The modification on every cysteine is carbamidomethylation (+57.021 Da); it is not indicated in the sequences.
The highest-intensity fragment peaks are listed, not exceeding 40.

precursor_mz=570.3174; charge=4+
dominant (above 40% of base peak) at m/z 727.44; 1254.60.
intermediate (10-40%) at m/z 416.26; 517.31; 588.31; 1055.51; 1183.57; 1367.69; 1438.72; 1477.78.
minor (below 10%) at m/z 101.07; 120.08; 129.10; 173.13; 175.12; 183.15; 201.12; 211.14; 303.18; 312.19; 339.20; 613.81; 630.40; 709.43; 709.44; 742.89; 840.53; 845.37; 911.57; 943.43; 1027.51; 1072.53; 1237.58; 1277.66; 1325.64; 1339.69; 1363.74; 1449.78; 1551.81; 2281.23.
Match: KGFHNCTPIQALALPLTLAGR, 99%
Modified residues: only the fixed ones | Precursor mass error: -0.5 ppm | Intensity explained: 81% | Protein's organism: Escherichia coli | Observed mass: 2277.240 Da
Fragment ions:
immonium Q 101.07
immonium F 120.08
y1 175.12
internal-PI-CO 183.15
internal-PI 211.14
y3 303.18
internal-TPI 312.19
internal-PIQ 339.20
y4 416.26
y5 517.31
y6 630.40
y7-H2O 709.44
y7 727.44
y8 840.53
b7 845.37
y9 911.57
a9 1027.51
b9 1055.51
b10 1183.57
b11-NH3 1237.58
b11 1254.60
a12 1339.69
b12 1367.69
b13 1438.72
b14 1551.81

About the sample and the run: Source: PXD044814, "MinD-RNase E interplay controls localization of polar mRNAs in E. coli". Taxon: Escherichia coli. Conditions of this sample: strain: chi1488 (minicell-producing); material: minicells (cell poles); extract: anti-GFP pull-down of MS2-GFP-bound RNA, on-bead tryptic digest. Digestion enzyme: trypsin. What were the spectra measured on? Q Exactive Plus. Multiply charged fragments may be listed at their singly charged m/z, since the data were charge-deconvoluted.